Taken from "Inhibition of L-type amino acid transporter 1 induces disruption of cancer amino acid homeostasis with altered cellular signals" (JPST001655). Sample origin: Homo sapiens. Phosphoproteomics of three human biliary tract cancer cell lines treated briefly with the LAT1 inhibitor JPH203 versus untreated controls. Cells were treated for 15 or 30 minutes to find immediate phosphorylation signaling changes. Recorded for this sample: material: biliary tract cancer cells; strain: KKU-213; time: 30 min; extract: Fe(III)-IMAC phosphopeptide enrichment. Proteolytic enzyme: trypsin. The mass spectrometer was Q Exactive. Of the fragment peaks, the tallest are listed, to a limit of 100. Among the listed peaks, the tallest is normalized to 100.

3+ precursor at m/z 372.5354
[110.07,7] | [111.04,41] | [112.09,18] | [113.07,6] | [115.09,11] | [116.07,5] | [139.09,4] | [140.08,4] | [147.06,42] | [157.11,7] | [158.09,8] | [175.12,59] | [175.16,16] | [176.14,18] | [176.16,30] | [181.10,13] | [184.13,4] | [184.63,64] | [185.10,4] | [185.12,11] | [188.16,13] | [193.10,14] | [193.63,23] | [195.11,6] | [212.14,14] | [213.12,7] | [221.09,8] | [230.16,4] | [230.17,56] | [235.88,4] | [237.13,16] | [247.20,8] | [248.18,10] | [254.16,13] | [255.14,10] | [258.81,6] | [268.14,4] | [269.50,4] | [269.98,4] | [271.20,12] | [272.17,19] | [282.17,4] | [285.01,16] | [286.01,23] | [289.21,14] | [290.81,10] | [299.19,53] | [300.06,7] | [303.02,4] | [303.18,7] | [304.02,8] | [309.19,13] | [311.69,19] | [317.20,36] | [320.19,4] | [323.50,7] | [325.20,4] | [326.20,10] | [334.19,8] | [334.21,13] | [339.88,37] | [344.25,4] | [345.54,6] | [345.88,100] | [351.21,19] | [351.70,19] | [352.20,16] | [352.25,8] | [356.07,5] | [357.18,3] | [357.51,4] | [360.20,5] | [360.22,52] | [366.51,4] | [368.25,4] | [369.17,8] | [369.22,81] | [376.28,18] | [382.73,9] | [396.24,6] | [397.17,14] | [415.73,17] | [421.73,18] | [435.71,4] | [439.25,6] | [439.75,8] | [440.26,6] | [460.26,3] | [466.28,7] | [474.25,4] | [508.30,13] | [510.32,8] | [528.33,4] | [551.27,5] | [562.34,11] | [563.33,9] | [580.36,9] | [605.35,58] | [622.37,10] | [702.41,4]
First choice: [+229.1629]-S[+79.9663]PPRPPR
ID confidence: 80%
Precursor neutral mass: 1114.584 Da
What each peak is: y(1) = 175.12; y(2) = 272.17; y(3) = 369.22; y(3)(2+) = 185.12; y(5) = 622.37; y(5)(2+) = 311.69; y(6)(2+) = 360.22; b(1) = 397.17; y(1)-18 = 157.11; y(1)-17 = 158.09; y(2)-18 = 254.16; y(2)-17 = 255.14; y(3)-18 = 351.21; y(3)-17 = 352.20; y(4)-17 = 508.30; y(5)-17 = 605.35; y(5)-17(2+) = 303.18; y(6)-17 = 702.41; y(6)-17(2+) = 351.70; b(2)-98 = 396.24; b(4)-98(2+) = 325.20; a(1) = 369.17; prec-98(3+) = 339.88; imm(R-17) = 112.09; cleaved tag = 230.17